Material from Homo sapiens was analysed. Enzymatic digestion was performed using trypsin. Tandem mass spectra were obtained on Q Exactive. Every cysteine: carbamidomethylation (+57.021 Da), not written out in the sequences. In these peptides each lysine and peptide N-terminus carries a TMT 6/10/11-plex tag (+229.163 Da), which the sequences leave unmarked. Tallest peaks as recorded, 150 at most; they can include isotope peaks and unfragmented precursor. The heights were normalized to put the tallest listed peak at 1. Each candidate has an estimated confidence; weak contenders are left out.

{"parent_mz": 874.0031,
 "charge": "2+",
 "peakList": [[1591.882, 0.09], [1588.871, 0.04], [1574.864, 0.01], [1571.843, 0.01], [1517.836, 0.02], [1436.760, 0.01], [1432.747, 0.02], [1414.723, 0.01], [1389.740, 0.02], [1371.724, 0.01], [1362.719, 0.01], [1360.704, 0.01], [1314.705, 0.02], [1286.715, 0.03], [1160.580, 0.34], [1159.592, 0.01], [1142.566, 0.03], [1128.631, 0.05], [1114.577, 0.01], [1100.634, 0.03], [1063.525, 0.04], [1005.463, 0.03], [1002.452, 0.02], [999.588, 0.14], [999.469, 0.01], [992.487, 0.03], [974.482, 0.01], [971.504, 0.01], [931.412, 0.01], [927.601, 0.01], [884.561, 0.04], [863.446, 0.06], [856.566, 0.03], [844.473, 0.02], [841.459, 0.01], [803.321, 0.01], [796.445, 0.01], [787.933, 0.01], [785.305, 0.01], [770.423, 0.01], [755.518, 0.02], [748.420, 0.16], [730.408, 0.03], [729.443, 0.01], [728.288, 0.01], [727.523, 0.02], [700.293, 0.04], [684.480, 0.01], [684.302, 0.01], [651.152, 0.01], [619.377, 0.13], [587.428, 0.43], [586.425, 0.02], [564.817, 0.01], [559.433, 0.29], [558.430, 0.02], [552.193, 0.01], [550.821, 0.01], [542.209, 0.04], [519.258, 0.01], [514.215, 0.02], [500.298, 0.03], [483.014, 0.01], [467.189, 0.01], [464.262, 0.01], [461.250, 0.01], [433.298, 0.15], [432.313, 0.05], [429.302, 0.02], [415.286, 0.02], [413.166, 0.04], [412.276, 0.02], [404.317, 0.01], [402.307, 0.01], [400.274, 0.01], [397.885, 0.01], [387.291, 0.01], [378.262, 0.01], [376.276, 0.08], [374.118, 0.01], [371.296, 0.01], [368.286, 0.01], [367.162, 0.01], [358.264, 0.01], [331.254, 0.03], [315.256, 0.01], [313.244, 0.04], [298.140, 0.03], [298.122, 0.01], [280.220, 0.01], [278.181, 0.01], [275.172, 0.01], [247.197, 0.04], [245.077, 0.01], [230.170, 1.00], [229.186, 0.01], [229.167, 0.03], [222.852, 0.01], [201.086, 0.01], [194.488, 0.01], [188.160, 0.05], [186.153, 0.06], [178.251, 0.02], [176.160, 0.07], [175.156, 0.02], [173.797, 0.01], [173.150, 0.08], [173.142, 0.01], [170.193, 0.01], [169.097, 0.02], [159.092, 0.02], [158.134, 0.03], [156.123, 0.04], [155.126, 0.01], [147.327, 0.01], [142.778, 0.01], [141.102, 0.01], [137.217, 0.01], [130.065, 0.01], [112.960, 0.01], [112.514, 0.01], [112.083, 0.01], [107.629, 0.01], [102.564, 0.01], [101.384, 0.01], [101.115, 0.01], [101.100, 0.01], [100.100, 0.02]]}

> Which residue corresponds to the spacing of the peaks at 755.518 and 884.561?
gap=129.043; residue=glutamate (E); residue mass=129.043

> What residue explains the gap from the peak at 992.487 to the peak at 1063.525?
The difference is 71.038, which corresponds to alanine (A), residue mass 71.037.

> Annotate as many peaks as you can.
141.102 int PA-CO, 159.092 imm. W, 169.097 int PA, 201.086 int AE, 230.170 cleaved tag, 245.077 int ED, 298.140 int PAE, 358.264 y1-H2O, 374.118 int EDE, 376.276 y1, 413.166 int PAED, 415.286 y2-H2O, 433.298 y2, 500.298 b5²⁺, 542.209 int PAEDE, 559.433 a1, 564.817 b6²⁺, 587.428 b1, 619.377 y3, 684.480 b2, 727.523 a3, 728.288 int PAEDEW, 730.408 y4-H2O, 748.420 y4, 755.518 b3, 856.566 a4, 863.446 y5, 884.561 b4, 974.482 y6-H2O, 992.487 y6, 999.588 b5, 1063.525 y7, 1100.634 a6, 1128.631 b6, 1142.566 y8-H2O, 1160.580 y8, 1286.715 a7, 1314.705 b7, 1371.724 b8

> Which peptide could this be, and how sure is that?
KPAEDEWGK
Posterior probability: 0.99

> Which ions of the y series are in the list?
y1, y2, y3, y4, y5, y6, y7 and y8.

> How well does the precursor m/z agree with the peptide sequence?
Error in ppm: -0.2 (calculated m/z 874.0033).

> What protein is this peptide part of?
Ferritin light chain (FTL, P02792), residues 84 to 92.